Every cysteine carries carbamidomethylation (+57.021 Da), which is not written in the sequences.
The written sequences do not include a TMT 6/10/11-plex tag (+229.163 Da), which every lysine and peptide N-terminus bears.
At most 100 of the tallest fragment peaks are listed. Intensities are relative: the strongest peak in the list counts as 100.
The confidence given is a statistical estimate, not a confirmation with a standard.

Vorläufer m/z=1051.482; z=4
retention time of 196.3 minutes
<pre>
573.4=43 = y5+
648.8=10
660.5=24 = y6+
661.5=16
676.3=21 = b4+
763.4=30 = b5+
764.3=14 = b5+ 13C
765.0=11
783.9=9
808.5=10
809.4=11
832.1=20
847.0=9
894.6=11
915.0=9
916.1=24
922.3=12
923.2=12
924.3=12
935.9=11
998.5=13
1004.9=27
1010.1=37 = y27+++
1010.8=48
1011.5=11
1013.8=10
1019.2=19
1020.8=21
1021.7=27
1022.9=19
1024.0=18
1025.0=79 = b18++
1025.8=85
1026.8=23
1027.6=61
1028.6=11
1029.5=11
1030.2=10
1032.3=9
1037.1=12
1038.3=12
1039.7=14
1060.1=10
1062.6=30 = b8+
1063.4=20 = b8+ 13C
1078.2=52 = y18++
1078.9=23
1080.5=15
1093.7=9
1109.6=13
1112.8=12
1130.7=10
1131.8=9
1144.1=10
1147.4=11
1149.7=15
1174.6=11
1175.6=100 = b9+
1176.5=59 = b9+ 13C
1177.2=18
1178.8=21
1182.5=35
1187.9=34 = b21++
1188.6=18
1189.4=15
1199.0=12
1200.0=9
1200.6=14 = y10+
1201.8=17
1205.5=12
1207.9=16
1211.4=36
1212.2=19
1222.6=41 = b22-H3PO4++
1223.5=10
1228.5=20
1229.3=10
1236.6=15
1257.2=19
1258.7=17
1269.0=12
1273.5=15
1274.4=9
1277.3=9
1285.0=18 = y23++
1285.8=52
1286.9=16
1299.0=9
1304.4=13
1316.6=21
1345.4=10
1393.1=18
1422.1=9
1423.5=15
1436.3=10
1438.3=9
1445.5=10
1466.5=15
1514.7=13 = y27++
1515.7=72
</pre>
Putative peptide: EFGISPSDIPFSQGGGSRPDLS[Phospho]PSYDYDDFSPSITR
Confidence: fair, 70%
Runners-up: EFGISPSDIPFSQGGGSRPDLSPSY[Phospho]DYDDFSPSITR (speculative, 10%); EFGISPSDIPFSQGGGSRPDLSPS[Phospho]YDYDDFSPSITR (speculative, 10%)
Positional isomers that this scan does not fully resolve.
From protein: Isoform 1 of Kinesin-like protein KIF2A (Kif2a, P28740-1)
Taxon: Mus musculus
Precursor neutral mass: 4201.899 Da

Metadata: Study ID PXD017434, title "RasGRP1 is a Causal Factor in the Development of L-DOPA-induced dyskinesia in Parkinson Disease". Biological source: Mus musculus. Enzymatic digestion was performed using trypsin. Acquired on Orbitrap Fusion with CID. Low-resolution MS/MS; allow 0.5 m/z on fragment masses.